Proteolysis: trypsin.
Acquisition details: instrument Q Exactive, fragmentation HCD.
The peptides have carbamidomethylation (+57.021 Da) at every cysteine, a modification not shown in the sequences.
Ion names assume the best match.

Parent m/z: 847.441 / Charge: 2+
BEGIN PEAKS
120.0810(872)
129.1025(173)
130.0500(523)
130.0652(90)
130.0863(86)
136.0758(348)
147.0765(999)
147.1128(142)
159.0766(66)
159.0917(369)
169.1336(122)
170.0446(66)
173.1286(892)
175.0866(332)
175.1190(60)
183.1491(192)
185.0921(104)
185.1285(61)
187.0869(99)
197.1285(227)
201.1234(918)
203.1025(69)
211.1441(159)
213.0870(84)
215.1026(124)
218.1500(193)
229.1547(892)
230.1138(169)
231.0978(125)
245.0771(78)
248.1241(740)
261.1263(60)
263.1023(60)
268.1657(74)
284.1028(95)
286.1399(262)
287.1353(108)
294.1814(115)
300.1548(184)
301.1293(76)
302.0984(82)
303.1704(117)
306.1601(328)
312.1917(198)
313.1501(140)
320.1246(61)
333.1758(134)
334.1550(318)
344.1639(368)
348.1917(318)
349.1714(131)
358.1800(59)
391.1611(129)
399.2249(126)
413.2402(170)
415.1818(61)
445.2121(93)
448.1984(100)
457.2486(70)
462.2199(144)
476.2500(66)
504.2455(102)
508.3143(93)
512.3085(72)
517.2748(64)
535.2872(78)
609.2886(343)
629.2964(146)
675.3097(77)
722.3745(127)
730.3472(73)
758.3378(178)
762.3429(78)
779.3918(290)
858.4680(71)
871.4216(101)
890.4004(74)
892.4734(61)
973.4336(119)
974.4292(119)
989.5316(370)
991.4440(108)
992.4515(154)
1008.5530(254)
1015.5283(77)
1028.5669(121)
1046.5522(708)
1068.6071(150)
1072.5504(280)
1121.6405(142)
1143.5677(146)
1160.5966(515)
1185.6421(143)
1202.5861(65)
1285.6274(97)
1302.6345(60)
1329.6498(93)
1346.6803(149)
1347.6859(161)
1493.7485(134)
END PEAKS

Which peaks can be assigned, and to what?
147.11 y1 +K, 218.15 y2 +A, 333.18 y3 +D, 462.22 y4 +E, 609.29 y5 +F, 722.37 y6 +L, 779.39 y7 +G, 892.47 y8 +L, 989.53 y9 +P, 1046.55 y10 +G, 1160.60 y11 +N, 1346.68 y12 +W, 1493.75 y13 +F, 201.12 b2 +TV, 348.19 b3 +F, 129.10 y1-H2O, 130.09 y1-NH3, 1143.57 y11-NH3, 1329.65 y12-NH3, 173.13 a2, 268.17 internal GPL, 448.20 internal FWN, 120.08 F immonium, 159.09 W immonium, 1347.69 y12+i

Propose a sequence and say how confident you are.
1) TVFWNGPLGLFEDAK: strong